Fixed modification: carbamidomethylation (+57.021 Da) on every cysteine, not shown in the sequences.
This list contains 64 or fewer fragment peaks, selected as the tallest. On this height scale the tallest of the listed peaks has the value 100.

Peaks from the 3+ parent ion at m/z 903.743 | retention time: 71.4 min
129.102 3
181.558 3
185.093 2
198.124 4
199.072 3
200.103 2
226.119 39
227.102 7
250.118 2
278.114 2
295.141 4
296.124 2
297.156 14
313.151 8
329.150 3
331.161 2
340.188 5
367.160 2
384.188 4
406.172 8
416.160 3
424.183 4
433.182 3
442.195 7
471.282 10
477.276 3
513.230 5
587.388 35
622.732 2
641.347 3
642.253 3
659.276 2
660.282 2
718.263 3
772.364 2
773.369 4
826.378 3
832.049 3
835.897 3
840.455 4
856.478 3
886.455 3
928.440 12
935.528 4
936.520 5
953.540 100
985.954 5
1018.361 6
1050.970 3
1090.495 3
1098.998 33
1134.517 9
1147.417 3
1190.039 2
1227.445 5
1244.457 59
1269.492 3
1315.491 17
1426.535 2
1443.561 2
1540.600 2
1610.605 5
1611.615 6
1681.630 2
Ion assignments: 587.388 y5, 856.478 y8 +PGD, 953.540 y9 +P, 477.276 y9^2, 641.347 y12^2 +RGD, 835.897 y16^2, 928.440 y18^2 +GQ, 985.954 y19^2 +D, 1098.998 y21^2 +PE, 1134.517 y22^2 +A, 442.195 b4, 513.230 b5 +A, 935.528 y9-H2O, 936.520 y9-NH3, 1090.495 y21-NH3^2, 1190.039 y23-NH3^2, 199.072 b2-H2O, 296.124 b3-H2O, 424.183 b4-H2O, 185.093 SP internal, 198.124 PQ-CO internal, 200.103 QA internal, 226.119 PQ internal, 227.102 PE internal, 295.141 SPQ-H2O internal, 297.156 PQA internal, 313.151 SPQ internal, 367.160 GDPP internal, 384.188 SPQA internal
Proposed sequence: (+42.01)-SSPQAPEDGQGCGDRGDPPGDLRSVL
ID confidence: 90%
PTMs: acetylation on the N-terminus
Calculated monoisotopic mass: 2708.2096 Da
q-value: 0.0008
Organism: Homo sapiens
Precursor neutral mass: 2708.207 Da
Residues whose order the peaks leave open: S1-Q4, P6-E7, G9-Q10, G11-D14, R15-D17, P19-D21, L22-L26

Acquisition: Sample organism: Homo sapiens. For digestion, chymotrypsin was used. Fragment spectra were generated by HCD and measured on Orbitrap Eclipse.